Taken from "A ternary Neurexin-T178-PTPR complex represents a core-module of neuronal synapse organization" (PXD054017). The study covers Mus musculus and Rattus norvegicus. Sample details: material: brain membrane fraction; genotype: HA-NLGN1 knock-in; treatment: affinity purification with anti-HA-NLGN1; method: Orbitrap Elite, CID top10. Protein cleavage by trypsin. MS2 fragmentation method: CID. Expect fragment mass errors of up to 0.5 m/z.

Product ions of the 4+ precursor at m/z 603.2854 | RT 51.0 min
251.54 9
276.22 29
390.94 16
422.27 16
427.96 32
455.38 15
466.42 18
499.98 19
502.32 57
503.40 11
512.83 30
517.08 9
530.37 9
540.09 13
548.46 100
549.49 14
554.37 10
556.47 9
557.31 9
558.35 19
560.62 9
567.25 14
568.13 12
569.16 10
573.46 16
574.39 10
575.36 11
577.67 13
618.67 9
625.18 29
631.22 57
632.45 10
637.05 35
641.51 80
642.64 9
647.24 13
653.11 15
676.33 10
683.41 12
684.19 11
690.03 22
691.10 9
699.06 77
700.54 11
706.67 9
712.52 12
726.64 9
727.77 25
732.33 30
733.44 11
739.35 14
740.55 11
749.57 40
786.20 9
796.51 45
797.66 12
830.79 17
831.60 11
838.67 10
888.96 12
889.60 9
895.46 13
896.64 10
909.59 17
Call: ETIKFMYTDWADRHNPETR
Est. probability: 0.99
Mods: none; Calculated mass: 2409.1172 Da; Explained intensity: 45%
Peaks accounted for:
y2	276.22
y4	502.32
y7	909.59
y8(2+)	512.83
y9(2+)	548.46
y10(2+)	641.51
y10(3+)	427.96
y11(2+)	699.06
y12(2+)	749.57
b15(3+)	637.05
b6-H2O	732.33
b7-H2O	895.46
b4-NH3 or y7(2+)	455.38
y4 iso1	503.40
b6-H2O iso1	733.44